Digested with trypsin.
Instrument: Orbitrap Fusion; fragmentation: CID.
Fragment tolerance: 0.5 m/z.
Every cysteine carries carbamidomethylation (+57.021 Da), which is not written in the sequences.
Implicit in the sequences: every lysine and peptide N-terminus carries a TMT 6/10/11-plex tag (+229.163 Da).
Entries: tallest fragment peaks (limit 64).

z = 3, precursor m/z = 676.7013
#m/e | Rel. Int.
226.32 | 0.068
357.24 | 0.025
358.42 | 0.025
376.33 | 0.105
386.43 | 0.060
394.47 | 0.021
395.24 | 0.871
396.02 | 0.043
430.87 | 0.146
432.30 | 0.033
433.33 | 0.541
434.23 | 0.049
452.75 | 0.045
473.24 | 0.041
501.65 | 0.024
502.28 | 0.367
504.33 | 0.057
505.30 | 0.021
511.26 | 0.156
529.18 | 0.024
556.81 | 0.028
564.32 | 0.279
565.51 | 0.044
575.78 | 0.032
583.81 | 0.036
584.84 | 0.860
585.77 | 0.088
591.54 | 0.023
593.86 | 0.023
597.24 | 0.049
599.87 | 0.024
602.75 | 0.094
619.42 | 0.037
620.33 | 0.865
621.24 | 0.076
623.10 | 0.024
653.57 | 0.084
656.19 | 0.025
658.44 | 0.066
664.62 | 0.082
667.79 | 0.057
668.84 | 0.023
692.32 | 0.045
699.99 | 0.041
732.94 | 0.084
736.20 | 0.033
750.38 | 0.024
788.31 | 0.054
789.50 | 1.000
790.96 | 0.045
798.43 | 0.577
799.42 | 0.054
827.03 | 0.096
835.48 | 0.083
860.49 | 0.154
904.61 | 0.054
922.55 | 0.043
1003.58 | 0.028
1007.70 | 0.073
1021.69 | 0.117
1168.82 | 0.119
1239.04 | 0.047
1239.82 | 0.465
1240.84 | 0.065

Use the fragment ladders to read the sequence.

Precursor neutral mass is 2027.082 Da (m/z 676.7013, charge state 3+).

y series, read from the C-terminus, starting from water plus a proton (19.018):
y1 376.33: +357.31 = K(+229.16)
y2 433.33: +57.00 = G
y3 564.32: +130.99 = M
y4 692.32: +128.00 = Q
y5 789.50: +97.18 = P
y6 860.49: +70.99 = A
y7 1007.70: +147.21 = F
Step from the final y ion to the whole peptide (MH+): 1020.39 = unidentified residues

b series, N-terminal residue first, counted from a proton (1.007):
b 835.48: +834.47 = unidentified residues
b 922.55: +87.07 = S
b 1021.69: +99.14 = V
b 1168.82: +147.13 = F
b 1239.82: +71.00 = A

From these steps alone: {834.47}SVFAPQMGK.

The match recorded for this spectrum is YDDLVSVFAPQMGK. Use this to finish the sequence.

Gap 834.47 -> (tmt)-YDDLV (834.433)
Its calculated mass is 2027.080 Da, and the precursor gives 2027.082.

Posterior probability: 99%
Peak labels: 376.33 = y1, 395.24 = y5++, 430.87 = y6++, 433.33 = y2, 434.23 = y2 iso1, 502.28 = b7-H2O++, 504.33 = y7++, 511.26 = b7++, 564.32 = y3, 565.51 = y3 iso1, 584.84 = b8++, 620.33 = b9++, 692.32 = y4, 732.94 = b11++, 789.50 = y5, 798.43 = b12++, 827.03 = b13++, 835.48 = b5, 860.49 = y6, 904.61 = b6-H2O, 922.55 = b6, 1003.58 = b7-H2O, 1007.70 = y7, 1021.69 = b7, 1168.82 = b8, 1239.82 = b9, 1240.84 = b9 iso1